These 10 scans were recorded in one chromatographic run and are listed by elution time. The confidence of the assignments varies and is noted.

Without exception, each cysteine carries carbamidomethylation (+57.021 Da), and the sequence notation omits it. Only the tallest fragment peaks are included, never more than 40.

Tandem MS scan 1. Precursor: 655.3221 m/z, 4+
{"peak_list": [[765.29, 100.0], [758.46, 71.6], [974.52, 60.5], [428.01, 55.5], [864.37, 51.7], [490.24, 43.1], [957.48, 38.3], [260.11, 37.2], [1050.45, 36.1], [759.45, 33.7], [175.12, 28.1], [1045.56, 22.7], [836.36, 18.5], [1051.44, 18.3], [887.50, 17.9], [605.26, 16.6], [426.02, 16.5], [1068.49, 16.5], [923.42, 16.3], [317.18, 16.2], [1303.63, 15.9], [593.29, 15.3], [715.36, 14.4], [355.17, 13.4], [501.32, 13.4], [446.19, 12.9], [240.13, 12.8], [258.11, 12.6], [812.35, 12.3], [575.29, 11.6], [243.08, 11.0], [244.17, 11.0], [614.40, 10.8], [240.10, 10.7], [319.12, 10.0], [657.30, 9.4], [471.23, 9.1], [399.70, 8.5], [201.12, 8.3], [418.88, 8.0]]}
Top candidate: KEEKEAEAQAAMEQASEGSLTRPK
Estimated confidence: 90%
Assignments:
240.13	b2-18
244.17	y2
501.32	y4
593.29	b11^2
614.40	y5
715.36	b6
758.46	y7
887.50	y8
957.48	y9-17
974.52	y9
1045.56	y10

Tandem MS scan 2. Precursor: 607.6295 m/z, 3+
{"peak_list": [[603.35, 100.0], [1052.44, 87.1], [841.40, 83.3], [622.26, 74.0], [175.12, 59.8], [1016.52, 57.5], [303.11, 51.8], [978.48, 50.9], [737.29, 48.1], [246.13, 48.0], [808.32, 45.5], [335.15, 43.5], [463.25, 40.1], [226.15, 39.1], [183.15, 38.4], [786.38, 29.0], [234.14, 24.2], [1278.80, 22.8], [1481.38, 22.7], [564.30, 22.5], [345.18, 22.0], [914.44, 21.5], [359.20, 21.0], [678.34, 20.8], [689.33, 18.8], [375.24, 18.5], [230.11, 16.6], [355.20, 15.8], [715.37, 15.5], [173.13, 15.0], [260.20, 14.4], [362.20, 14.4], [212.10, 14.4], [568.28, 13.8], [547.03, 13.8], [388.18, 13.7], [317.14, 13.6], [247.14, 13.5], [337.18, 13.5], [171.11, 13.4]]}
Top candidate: KFVEVM[Oxidation]TEYNTTQSK
Estimated confidence: 99%
Assignments:
234.14	y2
317.14	internal NTT
345.18	y3-17
362.20	y3
375.24	b3
463.25	y4
564.30	y5
603.35	b5
678.34	y6
841.40	y7
Further peaks fit a co-eluting peptide: AACLPKEPFADGTECR/3 at m/z 607.95, with y1 175.12, b3 303.11, y2 335.15, y5 622.26, y6 737.29, y7 808.32, y9 1052.44

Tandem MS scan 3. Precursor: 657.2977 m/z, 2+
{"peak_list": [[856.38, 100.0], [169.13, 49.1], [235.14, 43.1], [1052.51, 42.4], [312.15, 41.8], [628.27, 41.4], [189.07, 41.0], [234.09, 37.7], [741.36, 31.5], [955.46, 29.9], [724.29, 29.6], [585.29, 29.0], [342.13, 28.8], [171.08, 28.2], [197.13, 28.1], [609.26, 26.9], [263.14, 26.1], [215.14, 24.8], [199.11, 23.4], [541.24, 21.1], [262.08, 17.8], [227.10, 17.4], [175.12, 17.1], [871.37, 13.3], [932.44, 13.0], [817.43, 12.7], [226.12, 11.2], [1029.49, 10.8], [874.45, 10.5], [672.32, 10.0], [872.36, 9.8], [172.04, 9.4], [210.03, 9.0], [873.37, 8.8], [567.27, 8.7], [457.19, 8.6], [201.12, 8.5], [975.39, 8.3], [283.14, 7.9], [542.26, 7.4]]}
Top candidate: CTPVDISCYAK
Estimated confidence: 99%
Assignments:
201.12	y2-17
234.09	a2
262.08	b2
312.15	internal PVD
541.24	y4
628.27	y5
741.36	y6
856.38	y7
955.46	y8
1052.51	y9

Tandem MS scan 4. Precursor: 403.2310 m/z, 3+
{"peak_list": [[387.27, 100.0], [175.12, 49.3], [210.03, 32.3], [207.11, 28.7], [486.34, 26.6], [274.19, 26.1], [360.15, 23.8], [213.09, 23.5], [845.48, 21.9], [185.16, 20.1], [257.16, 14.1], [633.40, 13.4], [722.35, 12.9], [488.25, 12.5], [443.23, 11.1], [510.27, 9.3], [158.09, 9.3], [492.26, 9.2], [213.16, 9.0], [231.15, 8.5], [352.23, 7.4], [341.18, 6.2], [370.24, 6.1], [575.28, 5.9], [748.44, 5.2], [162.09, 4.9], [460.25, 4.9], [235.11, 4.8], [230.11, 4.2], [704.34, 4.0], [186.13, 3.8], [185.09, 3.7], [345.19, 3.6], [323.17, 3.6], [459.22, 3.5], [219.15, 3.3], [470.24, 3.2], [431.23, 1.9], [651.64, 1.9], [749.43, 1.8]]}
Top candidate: SFKPDFVLVR
Estimated confidence: 99%
Assignments:
158.09	y1-17
175.12	y1
185.09	internal PD-28
185.16	internal VL-28
207.11	a2
213.09	internal PD
213.16	internal VL
235.11	b2
257.16	y2-17
274.19	y2
341.18	internal KPD
345.19	b3-18
360.15	internal PDF
370.24	y3-17
387.27	y3
443.23	b4-17
459.22	internal PDFV
460.25	b4
486.34	y4
488.25	internal FKPD
575.28	b5
633.40	y5
704.34	b6-18
722.35	b6
748.44	y6
845.48	y7

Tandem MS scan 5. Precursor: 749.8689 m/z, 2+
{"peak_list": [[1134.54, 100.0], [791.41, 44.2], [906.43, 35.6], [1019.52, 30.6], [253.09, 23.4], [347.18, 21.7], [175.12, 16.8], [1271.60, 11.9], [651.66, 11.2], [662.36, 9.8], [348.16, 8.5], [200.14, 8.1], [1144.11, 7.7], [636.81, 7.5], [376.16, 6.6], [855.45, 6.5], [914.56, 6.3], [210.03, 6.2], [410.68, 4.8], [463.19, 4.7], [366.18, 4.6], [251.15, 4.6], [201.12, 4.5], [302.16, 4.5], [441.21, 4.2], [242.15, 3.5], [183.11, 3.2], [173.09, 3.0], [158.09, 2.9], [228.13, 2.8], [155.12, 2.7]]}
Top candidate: NLHDLDEATAMIR
Estimated confidence: 99%
Assignments:
158.09	y1-17
173.09	internal AT
175.12	y1
200.14	a2
228.13	b2
251.15	internal LH
253.09	internal HD
347.18	b3-18
348.16	b3-17
463.19	b4-17
662.36	y6
791.41	y7
906.43	y8
1019.52	y9
1134.54	y10
1271.60	y11

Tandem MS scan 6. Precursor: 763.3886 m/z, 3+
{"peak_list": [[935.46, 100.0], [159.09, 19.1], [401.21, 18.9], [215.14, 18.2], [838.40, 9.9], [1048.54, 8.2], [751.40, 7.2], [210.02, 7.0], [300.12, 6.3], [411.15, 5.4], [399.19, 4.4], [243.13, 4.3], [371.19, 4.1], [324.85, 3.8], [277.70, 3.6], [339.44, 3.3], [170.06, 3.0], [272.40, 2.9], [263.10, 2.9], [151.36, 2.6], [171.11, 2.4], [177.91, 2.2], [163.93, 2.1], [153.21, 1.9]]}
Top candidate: EIWGVEPSDVKIPPPNEPRE
Estimated confidence: 90%
Assignments:
159.09	imm W
215.14	a2
243.13	b2
300.12	internal PSD
399.19	internal PSDV
401.21	y3
838.40	y7
935.46	y8
1048.54	y9

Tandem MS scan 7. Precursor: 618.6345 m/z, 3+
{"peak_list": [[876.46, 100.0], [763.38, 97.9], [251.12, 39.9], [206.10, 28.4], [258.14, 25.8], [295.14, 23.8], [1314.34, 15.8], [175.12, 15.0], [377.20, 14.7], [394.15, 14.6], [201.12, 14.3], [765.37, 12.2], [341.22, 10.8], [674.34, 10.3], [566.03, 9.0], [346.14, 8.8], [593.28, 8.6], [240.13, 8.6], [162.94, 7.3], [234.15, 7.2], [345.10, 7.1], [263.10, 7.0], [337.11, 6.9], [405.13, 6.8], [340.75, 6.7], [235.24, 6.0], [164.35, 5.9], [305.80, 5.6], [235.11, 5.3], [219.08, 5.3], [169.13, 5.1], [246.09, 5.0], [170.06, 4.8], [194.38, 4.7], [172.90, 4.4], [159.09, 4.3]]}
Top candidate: MFDLNGDGKLGLSEMAR
Estimated confidence: 90%
Assignments:
175.12	y1
201.12	internal LS
235.11	internal FD-28
240.13	internal GLS-18
251.12	a2
258.14	internal GLS
263.10	internal FD
377.20	y3
394.15	b3
593.28	y5
674.34	y13^2
763.38	y7
876.46	y8

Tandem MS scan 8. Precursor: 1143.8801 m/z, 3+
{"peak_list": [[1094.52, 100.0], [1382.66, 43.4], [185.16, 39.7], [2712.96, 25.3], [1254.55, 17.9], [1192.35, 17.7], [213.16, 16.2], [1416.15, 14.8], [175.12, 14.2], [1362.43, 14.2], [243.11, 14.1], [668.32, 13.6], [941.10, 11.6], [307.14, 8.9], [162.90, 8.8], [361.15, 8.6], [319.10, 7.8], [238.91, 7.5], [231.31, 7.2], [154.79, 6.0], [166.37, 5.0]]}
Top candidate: IVYGGGASEISCALAVNQAADKCPSLEQYAMR
Estimated confidence: 60%
Assignments:
175.12	y1
185.16	a2
213.16	b2
243.11	internal NQ
319.10	internal SCA
361.15	internal ISC
668.32	y5
1094.52	y9
1254.55	y10
1382.66	y11

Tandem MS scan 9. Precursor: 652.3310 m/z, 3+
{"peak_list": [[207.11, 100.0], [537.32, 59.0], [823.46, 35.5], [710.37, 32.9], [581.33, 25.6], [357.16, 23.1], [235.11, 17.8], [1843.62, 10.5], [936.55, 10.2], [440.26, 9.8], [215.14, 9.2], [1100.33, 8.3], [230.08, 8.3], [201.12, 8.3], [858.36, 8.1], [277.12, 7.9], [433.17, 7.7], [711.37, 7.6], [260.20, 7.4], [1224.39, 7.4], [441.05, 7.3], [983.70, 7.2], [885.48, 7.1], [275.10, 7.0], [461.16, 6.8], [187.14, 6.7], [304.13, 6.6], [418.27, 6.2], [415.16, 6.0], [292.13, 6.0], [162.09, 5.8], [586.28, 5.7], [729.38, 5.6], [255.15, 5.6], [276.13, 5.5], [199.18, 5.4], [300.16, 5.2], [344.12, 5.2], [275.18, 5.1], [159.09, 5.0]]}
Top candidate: SFEDLANQNLIEYGTIK
Estimated confidence: 90%
Assignments:
187.14	internal TI-28
201.12	y4-17^2
207.11	a2
215.14	internal TI
235.11	b2
260.20	y2
277.12	internal FE
300.16	internal DLA
418.27	y4
461.16	b4-18
581.33	y5
710.37	y6
823.46	y7

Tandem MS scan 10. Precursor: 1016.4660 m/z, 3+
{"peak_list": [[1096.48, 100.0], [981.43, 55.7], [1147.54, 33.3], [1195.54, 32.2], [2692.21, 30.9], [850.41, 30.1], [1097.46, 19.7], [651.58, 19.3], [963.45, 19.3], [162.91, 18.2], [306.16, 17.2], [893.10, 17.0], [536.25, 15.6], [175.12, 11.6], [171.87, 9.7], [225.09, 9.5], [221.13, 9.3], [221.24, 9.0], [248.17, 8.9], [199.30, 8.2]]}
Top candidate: LKEAQNTCAMLTTFNEVDMSNITEMR
Estimated confidence: 90%
Assignments:
175.12	y1
306.16	y2
536.25	y4
850.41	y7
963.45	y8-18
981.43	y8
1096.48	y9
1147.54	b10
1195.54	y10

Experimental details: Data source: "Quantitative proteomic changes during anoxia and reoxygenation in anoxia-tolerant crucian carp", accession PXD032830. The sample: organism: Carassius carassius. The digest was prepared with trypsin. Source instrument: Q Exactive.